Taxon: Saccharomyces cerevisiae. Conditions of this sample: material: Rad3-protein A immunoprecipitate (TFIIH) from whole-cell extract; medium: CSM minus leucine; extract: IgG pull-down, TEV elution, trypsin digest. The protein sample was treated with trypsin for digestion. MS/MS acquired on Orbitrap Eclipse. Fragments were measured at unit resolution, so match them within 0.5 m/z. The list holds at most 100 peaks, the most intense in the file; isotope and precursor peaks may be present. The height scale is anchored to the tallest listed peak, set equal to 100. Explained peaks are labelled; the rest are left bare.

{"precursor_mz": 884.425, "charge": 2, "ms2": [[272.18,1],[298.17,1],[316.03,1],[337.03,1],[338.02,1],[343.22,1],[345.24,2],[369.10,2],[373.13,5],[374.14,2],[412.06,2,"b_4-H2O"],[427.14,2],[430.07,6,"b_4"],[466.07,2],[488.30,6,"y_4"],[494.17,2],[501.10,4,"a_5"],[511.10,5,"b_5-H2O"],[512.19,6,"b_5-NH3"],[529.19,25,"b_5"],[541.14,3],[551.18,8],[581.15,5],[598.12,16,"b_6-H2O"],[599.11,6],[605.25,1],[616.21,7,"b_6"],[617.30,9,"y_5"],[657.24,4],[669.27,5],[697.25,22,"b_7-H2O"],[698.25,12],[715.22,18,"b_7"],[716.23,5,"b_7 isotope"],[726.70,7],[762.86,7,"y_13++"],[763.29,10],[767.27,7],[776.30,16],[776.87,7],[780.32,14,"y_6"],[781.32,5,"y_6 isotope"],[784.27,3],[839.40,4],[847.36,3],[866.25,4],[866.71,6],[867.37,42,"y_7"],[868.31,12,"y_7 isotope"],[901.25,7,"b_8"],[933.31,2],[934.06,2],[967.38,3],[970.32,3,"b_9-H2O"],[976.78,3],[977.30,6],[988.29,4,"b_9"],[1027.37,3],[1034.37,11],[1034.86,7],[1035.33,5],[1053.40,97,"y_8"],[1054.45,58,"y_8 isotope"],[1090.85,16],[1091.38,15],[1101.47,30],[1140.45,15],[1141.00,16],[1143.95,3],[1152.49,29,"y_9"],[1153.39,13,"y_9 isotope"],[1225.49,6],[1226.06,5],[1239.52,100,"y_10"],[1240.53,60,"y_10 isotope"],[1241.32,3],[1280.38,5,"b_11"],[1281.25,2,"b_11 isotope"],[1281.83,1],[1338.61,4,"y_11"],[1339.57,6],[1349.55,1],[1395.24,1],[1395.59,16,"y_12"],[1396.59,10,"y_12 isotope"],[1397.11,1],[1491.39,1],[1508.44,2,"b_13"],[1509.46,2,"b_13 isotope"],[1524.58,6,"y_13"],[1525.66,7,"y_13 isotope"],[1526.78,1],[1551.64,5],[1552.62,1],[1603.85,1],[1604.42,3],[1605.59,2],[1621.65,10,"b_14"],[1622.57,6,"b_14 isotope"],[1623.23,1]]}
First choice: DQEGVSVWSYEDLIK (0.99)
Theoretical neutral mass: 1766.8363 Da
Matched intensity: 68%
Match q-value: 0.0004
Protein: General transcription and DNA repair factor IIH helicase subunit XPD/RAD3 (RAD3, P06839)
Position in protein: 732-746
Protein's organism: Saccharomyces cerevisiae
Precursor neutral mass: 1766.835 Da
Order not fixed by the main ion series: D1-Q2, D12-L13